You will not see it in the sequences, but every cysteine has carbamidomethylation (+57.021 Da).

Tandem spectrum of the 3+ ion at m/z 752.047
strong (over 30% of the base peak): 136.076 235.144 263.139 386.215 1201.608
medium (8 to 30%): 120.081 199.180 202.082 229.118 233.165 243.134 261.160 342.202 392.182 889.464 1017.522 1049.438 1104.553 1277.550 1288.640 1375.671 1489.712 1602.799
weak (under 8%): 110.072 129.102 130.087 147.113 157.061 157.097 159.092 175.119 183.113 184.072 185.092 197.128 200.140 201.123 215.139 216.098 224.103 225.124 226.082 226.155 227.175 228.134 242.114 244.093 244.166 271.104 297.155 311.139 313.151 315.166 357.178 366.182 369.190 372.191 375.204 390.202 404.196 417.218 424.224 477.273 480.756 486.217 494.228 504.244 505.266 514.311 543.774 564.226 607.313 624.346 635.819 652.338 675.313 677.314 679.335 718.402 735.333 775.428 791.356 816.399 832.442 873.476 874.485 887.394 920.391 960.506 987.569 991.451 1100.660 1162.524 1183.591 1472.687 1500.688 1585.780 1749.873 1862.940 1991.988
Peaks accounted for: y13 (1201.608), a2 (235.144), immonium Y (136.076), b2 (263.139), y3 (386.215), y9 (889.464), b3 (392.182), y14 (1288.640), y12 (1104.553), immonium F (120.081), y11 (1017.522), internal VEL (342.202), y15 (1375.671), internal LF-CO (233.165), internal LF (261.160), y16 (1489.712), internal EL (243.134), y17 (1602.799), internal VE (229.118), internal NS (202.082), y1 (175.119), internal ELF (390.202), internal EL-CO (215.139), y16-NH3 (1472.687), y8 (832.442), y10 (960.506), internal LN (228.134), b4 (505.266), internal VE-CO (201.123), y18 (1749.873), internal ELF-H2O (372.191), y13-H2O (1183.591), y4 (514.311), y7 (775.428), y17-NH3 (1585.780), internal SP (185.092), internal PSGA (313.151), internal SP-CO (157.097), internal FLN (375.204), y6 (718.402), a4 (477.273), internal LNS (315.166), internal PSG (242.114), internal LN-CO (200.140), internal LNS-H2O (297.155), internal EL-H2O (225.124), internal PSG-H2O (224.103), y10²⁺ (480.756), internal NS-H2O (184.072), y14-H2O²⁺ (635.819), y15-H2O²⁺ (679.335), internal SGA (216.098), b5 (652.338), y3-NH3 (369.190), y12-H2O²⁺ (543.774), y20 (1991.988), y19 (1862.940), internal KP (226.155)
Peptide call: YVELFLNSSPSGAGGGGFKPNR
Certainty: secure
Modified residues: none
Precursor neutral mass: 2253.119 Da

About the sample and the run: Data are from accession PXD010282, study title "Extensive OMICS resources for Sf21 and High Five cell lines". Organisms in this study: Spodoptera frugiperda and Trichoplusia ni. Recorded for this sample: strain: Sf21; material: cells; extract: tryptic peptides, high pH reversed-phase prefractionated; method: MaxQuant Andromeda peak list, HCD FTMS. The enzyme used for digestion was trypsin. The software merged each recognised isotope cluster into one peak at charge 1.